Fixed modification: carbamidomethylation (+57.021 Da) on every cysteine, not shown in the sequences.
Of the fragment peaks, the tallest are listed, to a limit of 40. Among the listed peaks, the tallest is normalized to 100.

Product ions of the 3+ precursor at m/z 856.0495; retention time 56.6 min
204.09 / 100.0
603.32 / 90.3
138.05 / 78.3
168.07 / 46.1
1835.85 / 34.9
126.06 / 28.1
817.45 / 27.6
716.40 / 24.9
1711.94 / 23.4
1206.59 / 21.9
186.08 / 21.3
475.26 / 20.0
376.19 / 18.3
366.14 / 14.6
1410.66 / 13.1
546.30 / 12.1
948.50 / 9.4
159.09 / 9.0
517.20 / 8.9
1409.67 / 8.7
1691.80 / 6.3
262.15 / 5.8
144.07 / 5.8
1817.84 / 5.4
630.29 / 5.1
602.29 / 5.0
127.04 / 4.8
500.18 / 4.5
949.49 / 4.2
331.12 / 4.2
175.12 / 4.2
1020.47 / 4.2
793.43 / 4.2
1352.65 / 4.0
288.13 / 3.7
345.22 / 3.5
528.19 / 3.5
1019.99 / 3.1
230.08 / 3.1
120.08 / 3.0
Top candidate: no peptide assigned

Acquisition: The study covers Homo sapiens and Mus musculus. Enzyme used for proteolysis: trypsin. The experiment used Q Exactive as its mass spectrometer.